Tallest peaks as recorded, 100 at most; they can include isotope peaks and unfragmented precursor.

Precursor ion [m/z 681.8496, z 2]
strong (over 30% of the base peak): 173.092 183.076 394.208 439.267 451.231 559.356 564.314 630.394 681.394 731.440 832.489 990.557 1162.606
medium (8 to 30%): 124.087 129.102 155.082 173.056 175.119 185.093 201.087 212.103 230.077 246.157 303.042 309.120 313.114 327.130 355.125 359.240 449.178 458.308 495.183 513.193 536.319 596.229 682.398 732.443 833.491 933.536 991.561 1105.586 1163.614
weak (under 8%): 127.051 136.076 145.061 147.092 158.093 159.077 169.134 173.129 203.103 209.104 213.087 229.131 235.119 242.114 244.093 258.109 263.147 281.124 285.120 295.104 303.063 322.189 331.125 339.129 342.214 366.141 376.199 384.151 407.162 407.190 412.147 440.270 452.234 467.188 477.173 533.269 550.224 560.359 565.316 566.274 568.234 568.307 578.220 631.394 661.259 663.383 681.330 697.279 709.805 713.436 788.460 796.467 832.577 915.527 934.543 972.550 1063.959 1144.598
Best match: EAGDGTTTATVLAR (confidence 99%)
Modified residues: none; Source protein: 60 kDa heat shock protein, mitochondrial (HSPD1, P10809); Protein positions: 108-121; Measured neutral mass: 1361.685 Da; Cleavage: one end was not made by the enzyme
Fragment annotation: {"145.061": "internal-GD-28", "158.093": "y1-17", "159.077": "internal-GT", "173.056": "internal-GD", "173.092": "a2", "175.119": "y1", "183.076": "b2-18", "185.093": "internal-TT-18", "201.087": "b2", "203.103": "internal-TT", "229.131": "y2-17", "230.077": "internal-GDG", "244.093": "internal-AGD", "246.157": "y2", "258.109": "b3", "331.125": "internal-GDGT", "342.214": "y3-17", "355.125": "b4-18", "359.240": "y3", "412.147": "b5-18", "458.308": "y4", "513.193": "b6-18", "559.356": "y5", "560.359": "y5 isotope", "630.394": "y6", "631.394": "y6 isotope", "713.436": "y7-18", "731.440": "y7", "732.443": "y7 isotope", "832.489": "y8", "833.491": "y8 isotope", "915.527": "y9-18", "933.536": "y9", "934.543": "y9 isotope", "972.550": "y10-18", "990.557": "y10", "991.561": "y10 isotope", "1105.586": "y11", "1144.598": "y12-18", "1162.606": "y12", "1163.614": "y12 isotope"}

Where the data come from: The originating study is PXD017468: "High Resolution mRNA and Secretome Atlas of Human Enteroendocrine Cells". Biological source: Homo sapiens. The sample: material: organoid conditioned medium; treatment: forskolin; dose: 10 µM; time: 24 h secretion after 5 days differentiation; extract: 10 kDa filtrate, endogenous peptides. Digestion was done with trypsin. Instrument: Q Exactive HF; fragmentation: HCD.